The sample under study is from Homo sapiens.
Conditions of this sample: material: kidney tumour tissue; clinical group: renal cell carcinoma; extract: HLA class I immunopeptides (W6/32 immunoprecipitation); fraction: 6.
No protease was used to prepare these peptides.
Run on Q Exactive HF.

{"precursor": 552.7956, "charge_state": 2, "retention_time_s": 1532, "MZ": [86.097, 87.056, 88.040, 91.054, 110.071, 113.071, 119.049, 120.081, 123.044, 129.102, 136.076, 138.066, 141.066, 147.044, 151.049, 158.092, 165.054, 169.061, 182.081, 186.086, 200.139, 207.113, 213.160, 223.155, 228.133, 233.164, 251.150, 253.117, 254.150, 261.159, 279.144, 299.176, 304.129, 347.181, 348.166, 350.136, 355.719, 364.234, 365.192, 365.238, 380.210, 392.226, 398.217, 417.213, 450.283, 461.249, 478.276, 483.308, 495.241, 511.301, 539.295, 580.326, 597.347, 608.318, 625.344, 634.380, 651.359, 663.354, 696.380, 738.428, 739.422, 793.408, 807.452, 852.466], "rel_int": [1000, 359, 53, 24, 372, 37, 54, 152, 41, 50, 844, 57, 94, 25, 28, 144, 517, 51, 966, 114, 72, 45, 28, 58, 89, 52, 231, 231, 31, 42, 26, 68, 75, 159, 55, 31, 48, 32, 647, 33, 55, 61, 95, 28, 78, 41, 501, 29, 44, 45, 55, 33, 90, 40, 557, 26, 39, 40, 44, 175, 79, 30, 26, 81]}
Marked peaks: 182.081 -> y1+, 253.117 -> y2+, 228.133 -> b2+, 365.192 -> b3+, 478.276 -> b4+, 625.344 -> b5+, 738.428 -> b6+, 852.466 -> b7+, 350.136 -> y3-NH3+, 347.181 -> b3-H2O+, 348.166 -> b3-NH3+, 461.249 -> b4-NH3+, 608.318 -> b5-NH3+, 87.056 -> a1+, 200.139 -> a2+, 450.283 -> a4+, 597.347 -> a5+, 158.092 -> internal NA-CO, 186.086 -> internal NA, 223.155 -> internal LH-CO, 233.164 -> internal LF-CO, 251.150 -> internal LH, 261.159 -> internal LF, 364.234 -> internal LHL, 398.217 -> internal HLF, 511.301 -> internal LHLF, 86.097 -> L/I immonium, 110.071 -> H immonium, 120.081 -> F immonium, 136.076 -> Y immonium
Plausible peptides: {"NLHLFINAY": 0.99}
Modified residues: none
Elemental formula: C53H77N13O13
Calculated mass: 1103.5764 Da
Share of listed intensity explained: 79%
Bonds covered: 7 of 8
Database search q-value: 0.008
Source protein: Protein NDRG1 (NDRG1, Q92597)
Position in protein: 223-231
Residues the ladder does not order: N1-L2